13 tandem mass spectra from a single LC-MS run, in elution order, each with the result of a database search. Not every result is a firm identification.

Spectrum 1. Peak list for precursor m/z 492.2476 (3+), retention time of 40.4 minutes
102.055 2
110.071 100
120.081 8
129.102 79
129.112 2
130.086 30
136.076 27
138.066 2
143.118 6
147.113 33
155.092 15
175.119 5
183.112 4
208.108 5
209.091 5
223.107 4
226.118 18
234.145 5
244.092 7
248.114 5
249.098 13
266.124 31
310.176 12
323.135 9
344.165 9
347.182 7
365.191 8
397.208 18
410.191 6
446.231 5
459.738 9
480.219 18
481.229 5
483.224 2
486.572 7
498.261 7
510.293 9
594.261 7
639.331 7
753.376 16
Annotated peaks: -
Peptide: unknown

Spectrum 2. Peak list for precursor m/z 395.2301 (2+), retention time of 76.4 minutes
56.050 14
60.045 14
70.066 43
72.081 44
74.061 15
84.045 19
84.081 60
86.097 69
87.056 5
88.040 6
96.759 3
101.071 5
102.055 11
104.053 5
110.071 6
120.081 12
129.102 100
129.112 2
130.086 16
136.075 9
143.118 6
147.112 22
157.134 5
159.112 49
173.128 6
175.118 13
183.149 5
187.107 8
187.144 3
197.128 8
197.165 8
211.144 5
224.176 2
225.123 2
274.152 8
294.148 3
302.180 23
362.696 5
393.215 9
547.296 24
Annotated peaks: 147.112 y1 | 294.148 y2 | 393.215 y3 | 302.180 y5^2 | 187.107 b2 | 129.102 y1-18 | 130.086 y1-17 | 60.045 a1 | 159.112 a2 | 183.149 internal PL-28 | 197.128 internal VP | 211.144 internal PL | 70.066 imm(P) | 72.081 imm(V) | 84.081 imm(K-17) | 86.097 imm(L/I) | 104.053 imm(M)
Peptide: SVPLVM[+15.9949]K (near certain, 98%)
Modifications: oxidation on M6 | Error: -1.2 ppm

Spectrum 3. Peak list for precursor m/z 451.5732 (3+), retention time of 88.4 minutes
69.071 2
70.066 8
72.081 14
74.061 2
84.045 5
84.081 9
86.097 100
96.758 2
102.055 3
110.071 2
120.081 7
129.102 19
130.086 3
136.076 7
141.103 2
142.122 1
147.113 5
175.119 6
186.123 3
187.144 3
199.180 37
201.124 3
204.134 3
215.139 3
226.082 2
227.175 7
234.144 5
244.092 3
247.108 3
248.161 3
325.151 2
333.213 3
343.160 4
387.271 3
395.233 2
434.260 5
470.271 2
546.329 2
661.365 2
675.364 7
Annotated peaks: 147.113 y1 | 74.061 y1^2 | 234.144 y2 | 333.213 y3 | 434.260 y4 | 201.124 b2 | 129.102 y1-18 | 130.086 y1-17 | 187.144 internal TL-28 | 215.139 internal TL | 72.081 imm(V) | 84.045 imm(Q-17) | 84.081 imm(K-17) | 86.097 imm(L/I) | 120.081 imm(F)
Peptide: TVQFNDTLTVSK (likely, 75%); else something else (long shot, 25%)

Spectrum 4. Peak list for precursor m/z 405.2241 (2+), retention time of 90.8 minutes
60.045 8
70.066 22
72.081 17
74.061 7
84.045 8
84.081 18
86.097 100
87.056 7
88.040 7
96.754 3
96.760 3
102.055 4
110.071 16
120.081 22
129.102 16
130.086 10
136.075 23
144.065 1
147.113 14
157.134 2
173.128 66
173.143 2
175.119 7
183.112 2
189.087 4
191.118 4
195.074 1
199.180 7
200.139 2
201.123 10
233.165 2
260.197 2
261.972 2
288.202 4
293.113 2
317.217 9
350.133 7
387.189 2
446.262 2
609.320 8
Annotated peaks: 147.113 y1 | 260.197 y2 | 317.217 y3 | 446.262 y4 | 609.320 y5 | 201.123 b2 | 129.102 y1-18 | 130.086 y1-17 | 183.112 b2-18 | 60.045 a1 | 173.128 a2 | 293.113 internal YE | 350.133 internal YEG | 84.045 imm(E-18) | 84.081 imm(K-17) | 86.097 imm(L/I) | 102.055 imm(E) | 136.075 imm(Y)
Peptide: SLYEGLK (near certain, 99%)
Modifications: none | Error: +0.7 ppm

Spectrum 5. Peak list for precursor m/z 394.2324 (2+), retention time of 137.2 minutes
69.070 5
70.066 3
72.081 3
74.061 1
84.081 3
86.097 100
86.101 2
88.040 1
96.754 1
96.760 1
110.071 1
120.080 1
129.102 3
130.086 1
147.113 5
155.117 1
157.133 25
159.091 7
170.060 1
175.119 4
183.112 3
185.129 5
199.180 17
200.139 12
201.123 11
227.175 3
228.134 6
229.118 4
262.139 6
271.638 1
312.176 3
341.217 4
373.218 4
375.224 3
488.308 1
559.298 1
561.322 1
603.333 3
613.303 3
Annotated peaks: 147.113 y1 | 262.139 y2 | 375.224 y3 | 488.308 y4 | 603.333 y5 | 185.129 b2 | 129.102 y1-18 | 130.086 y1-17 | 157.133 a2 | 199.180 internal LL-28 | 201.123 internal LD-28 | 227.175 internal LL | 229.118 internal LD | 84.081 imm(K-17) | 86.097 imm(L/I) | 88.040 imm(D)
Peptide: ALDLLDK (toss-up, 45%); else AIDLIDK (toss-up, 45%); else something else (long shot, 10%)

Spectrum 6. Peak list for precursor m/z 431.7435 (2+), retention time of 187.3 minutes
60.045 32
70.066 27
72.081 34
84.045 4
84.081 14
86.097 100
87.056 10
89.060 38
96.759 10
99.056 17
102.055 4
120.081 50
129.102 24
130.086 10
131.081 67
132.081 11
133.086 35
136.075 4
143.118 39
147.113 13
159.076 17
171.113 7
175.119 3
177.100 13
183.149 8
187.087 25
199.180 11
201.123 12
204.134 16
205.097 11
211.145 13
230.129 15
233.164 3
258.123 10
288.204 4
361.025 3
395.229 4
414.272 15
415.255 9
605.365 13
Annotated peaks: 147.113 y1 | 395.229 y3 | 605.365 y5 | 258.123 b2 | 129.102 y1-18 | 130.086 y1-17 | 230.129 a2 | 70.066 imm(P) | 84.081 imm(K-17) | 86.097 imm(L/I) | 120.081 imm(F)
Peptide: AWPLFTK (long shot, 25%); else something else (likely, 75%)

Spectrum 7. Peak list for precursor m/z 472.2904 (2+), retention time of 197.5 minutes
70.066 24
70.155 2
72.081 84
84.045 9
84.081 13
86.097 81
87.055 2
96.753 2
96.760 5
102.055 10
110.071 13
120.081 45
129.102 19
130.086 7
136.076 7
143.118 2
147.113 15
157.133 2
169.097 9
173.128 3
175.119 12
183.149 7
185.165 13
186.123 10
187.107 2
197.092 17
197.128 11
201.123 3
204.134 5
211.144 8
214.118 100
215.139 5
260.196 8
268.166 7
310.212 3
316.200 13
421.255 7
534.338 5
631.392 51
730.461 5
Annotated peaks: 175.119 y1 | 421.255 y3 | 534.338 y4 | 631.392 y5 | 316.200 y5^2 | 730.461 y6 | 214.118 b2 | 197.092 b2-17 | 186.123 a2 | 183.149 internal PI-28 | 197.128 internal VP | 211.144 internal PI | 310.212 internal VPI | 70.066 imm(P) | 72.081 imm(V) | 86.097 imm(L/I) | 87.055 imm(N) | 120.081 imm(F)
Peptide: VNVPIVFR (very likely, 85%); else something else (long shot, 15%)
Modifications: none | Error: +1.2 ppm

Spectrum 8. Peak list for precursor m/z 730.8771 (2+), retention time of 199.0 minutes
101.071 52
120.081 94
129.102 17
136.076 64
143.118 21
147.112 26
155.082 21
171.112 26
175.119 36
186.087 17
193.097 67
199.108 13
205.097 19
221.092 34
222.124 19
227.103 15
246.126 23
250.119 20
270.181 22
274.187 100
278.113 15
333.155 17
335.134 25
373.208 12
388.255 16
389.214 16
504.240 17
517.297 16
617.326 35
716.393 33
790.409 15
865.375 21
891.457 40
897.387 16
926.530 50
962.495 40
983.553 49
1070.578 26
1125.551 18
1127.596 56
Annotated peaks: -
Peptide: no confident match
Several fragments fit a peptide of similar m/z: GYNYATC[+57.0215]LEGALK (2+, m/z 730.35): 147.112 y1 | 221.092 b2 | 335.134 b3 | 388.255 y4 | 517.297 y5 | 790.409 y7 | 891.457 y8 | 962.495 y9

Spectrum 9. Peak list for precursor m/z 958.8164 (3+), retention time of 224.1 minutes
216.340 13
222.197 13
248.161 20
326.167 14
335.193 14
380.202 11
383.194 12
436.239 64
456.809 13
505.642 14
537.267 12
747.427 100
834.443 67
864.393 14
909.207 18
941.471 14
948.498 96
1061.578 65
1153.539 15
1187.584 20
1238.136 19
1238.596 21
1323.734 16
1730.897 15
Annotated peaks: 248.161 y2 | 335.193 y3 | 436.239 y4 | 747.427 y7 | 834.443 y8 | 948.498 y9 | 1061.578 y10 | 383.194 b4-18
Peptide: GLETTATYDESKQEFILNSPTITSTK (very likely, 90%)
Modifications: none | Error: +3.2 ppm

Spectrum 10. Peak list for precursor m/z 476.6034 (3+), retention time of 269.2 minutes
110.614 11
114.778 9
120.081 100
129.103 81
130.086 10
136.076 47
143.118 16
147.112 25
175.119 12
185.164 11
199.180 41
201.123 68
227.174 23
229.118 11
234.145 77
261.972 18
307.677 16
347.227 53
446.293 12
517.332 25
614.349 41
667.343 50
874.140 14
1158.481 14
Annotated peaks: 147.112 y1 | 234.145 y2 | 347.227 y3 | 446.293 y4 | 517.332 y5 | 229.118 b2 | 667.343 b5 | 129.103 y1-18 | 130.086 y1-17 | 201.123 a2 | 120.081 imm(F) | 136.076 imm(Y)
Peptide: DIKYFPFAVISK (near certain, 99%)
Modifications: none | Error: +1.6 ppm

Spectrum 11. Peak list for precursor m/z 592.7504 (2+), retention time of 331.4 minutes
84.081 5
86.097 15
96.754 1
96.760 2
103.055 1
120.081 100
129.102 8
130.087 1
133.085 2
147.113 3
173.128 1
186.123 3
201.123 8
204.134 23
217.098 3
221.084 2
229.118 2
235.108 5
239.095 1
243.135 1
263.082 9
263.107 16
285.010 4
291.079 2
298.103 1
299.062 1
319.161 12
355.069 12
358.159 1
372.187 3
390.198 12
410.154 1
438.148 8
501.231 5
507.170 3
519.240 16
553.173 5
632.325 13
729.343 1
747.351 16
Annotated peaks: -
Peptide: none found

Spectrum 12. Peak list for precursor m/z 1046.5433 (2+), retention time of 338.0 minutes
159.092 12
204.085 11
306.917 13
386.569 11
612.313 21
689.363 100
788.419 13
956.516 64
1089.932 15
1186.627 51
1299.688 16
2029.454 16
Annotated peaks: 689.363 y6 | 788.419 y7 | 956.516 y9 | 1186.627 y11 | 1299.688 y12 | 612.313 b6-18 | 159.092 imm(W)
Peptide: SLWTAAYITEPAVPYNAPK (very likely, 90%)
Modifications: none | Error: +2.1 ppm

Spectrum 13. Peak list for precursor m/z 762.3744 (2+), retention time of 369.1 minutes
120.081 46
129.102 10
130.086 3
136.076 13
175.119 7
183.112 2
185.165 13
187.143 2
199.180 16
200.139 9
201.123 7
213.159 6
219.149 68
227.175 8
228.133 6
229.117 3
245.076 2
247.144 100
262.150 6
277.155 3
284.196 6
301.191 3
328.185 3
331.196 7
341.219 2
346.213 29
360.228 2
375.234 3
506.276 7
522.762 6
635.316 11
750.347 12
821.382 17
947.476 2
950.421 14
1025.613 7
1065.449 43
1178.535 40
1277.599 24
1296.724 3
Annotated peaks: -
Peptide: none found

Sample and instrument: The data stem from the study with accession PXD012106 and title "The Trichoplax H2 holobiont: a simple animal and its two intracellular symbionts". Sample organism: Trichoplax sp. H2. enzyme=trypsin. Instrument used: Q Exactive. Fragmentation used: HCD.